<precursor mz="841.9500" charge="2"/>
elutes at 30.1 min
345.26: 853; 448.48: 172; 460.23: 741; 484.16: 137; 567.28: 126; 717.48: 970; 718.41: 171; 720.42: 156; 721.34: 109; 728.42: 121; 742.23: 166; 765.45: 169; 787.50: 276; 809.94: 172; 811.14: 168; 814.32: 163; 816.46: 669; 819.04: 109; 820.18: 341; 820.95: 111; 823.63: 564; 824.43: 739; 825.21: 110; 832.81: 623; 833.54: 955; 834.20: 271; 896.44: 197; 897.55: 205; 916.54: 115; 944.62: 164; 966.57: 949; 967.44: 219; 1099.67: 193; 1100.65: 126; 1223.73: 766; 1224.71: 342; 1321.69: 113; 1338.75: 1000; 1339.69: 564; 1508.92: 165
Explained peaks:
* 1338.75 = b12
* 345.26 = y3
* 1223.73 = y11
* 460.23 = y4 or b4
* 832.81 = precursor-H2O 2+
* 1339.69 = b12 M+1
* 1224.71 = y11 M+1
* 787.50 = y7
* 896.44 = b8
* 1508.92 = b14
* 916.54 = y8
* 1321.69 = b12-NH3
Suggested sequence: RTTTHAVEIVDDLGR
Match probability: 90%
PTMs: none
Formula: C70H119N23O25
Calculated mass: 1681.8747 Da
Share of listed intensity explained: 40%
Backbone bonds with an ion: 5 of 14
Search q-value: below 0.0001
Organism: Cutibacterium granulosum
Order not fixed by the main ion series: R1-T4, H5-V7, I9-D12, L13-G14

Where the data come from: The material is from Cutibacterium granulosum DSM 20700. Enzyme: trypsin. The mass spectrometer used was Orbitrap Fusion Lumos, with CID as the fragmentation method. Fragment m/z values are accurate only to about 0.5.